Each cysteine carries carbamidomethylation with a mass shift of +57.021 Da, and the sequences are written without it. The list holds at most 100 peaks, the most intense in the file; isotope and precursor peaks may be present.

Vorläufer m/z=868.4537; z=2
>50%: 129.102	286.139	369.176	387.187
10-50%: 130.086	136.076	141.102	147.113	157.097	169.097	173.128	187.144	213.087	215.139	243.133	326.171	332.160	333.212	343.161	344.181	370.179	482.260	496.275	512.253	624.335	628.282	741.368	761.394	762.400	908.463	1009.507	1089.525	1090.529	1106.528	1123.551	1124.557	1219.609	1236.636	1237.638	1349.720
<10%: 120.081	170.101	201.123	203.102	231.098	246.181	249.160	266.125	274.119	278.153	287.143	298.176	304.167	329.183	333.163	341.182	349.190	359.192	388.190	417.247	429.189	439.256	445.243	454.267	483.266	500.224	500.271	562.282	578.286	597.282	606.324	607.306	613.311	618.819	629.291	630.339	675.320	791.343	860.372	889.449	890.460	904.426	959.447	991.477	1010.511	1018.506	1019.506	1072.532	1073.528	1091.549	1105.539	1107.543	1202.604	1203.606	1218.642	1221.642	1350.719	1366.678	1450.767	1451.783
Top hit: [Carbamyl]-IETIINTFHQYSVK, confident, 99%
Formula: C79H122N20O24
Bonds covered: 13 of 13
Taxon: Homo sapiens
Neutral mass: 1734.893 Da
Residues the ladder does not order: none
Annotated peaks: 147.113 is y1, 246.181 is y2, 333.212 is y3, 496.275 is y4, 624.335 is y5, 761.394 is y6, 908.463 is y7, 1009.507 is y8, 1123.551 is y9, 562.282 is y9++, 1236.636 is y10, 618.819 is y10++, 1349.720 is y11, 1450.767 is y12, 157.097 is b1, 286.139 is b2, 387.187 is b3, 500.271 is b4, 130.086 is y1-NH3, 606.324 is y5-H2O, 607.306 is y5-NH3, 1105.539 is y9-H2O, 1106.528 is y9-NH3, 1219.609 is y10-NH3, 369.176 is b3-H2O, 482.260 is b4-H2O, 129.102 is a1, 359.192 is a3, 187.144 is int(TI-CO), 203.102 is int(ET-CO), 213.087 is int(ET-H2O), 215.139 is int(TI), 231.098 is int(ET), 266.125 is int(HQ), 326.171 is int(ETI-H2O), 329.183 is int(INT), 344.181 is int(ETI), 429.189 is int(HQY), 500.224 is int(NTFH), 120.081 is F immonium, 136.076 is Y immonium, 287.143 is b2 M+1, 370.179 is b3-H2O M+1, 388.190 is b3 M+1, 483.266 is b4-H2O M+1, 762.400 is y6 M+1, 1010.511 is y8 M+1, 1124.557 is y9 M+1, 1237.638 is y10 M+1, 1350.719 is y11 M+1, 1451.783 is y12 M+1

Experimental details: Organism of origin: Homo sapiens. The sample: clinical group: histologically normal; time: adult; material: monocytes; extract: basic reversed-phase peptide fractionation; method: basic reversed-phase fractionation, LTQ Orbitrap Elite; fraction: 06. Note that fragmentation was by HCD.